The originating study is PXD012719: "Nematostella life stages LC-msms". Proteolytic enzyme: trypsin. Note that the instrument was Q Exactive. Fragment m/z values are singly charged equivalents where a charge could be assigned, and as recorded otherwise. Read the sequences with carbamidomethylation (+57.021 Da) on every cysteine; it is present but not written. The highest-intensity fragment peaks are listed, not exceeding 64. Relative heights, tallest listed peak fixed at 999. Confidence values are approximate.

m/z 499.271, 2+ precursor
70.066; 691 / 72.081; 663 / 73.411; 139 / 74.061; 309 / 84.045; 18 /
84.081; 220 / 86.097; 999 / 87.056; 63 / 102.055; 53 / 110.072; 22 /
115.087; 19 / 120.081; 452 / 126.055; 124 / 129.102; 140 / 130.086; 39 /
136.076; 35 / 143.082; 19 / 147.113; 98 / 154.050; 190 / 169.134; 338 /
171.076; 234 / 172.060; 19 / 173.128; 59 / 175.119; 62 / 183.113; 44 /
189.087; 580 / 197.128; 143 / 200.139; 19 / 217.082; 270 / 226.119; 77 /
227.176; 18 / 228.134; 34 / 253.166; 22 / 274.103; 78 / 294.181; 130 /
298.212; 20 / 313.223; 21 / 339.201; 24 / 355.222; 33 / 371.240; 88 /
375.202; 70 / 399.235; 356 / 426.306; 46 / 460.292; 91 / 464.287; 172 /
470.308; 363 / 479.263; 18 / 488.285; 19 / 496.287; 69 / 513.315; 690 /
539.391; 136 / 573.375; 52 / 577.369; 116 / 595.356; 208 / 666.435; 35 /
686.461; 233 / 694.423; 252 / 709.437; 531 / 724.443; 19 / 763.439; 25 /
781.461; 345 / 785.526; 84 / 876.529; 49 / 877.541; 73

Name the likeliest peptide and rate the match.
SEGFIGLFK
Posterior probability: 99%

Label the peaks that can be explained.
y1 147.113, y2 294.181, y4 464.287, y5 577.369, y6 724.443, y7 781.461, b2 217.082, b3 274.103, y1-H2O 129.102, y1-NH3 130.086, a2 189.087, int GFIG 375.202, imm E-H2O 84.045, imm K-NH3 84.081, imm L/I 86.097, imm E 102.055, imm F 120.081

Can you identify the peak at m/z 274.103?
The ion b3 gives the peak at m/z 274.103; it corresponds to the first 3 residues (SEG), charge 1+.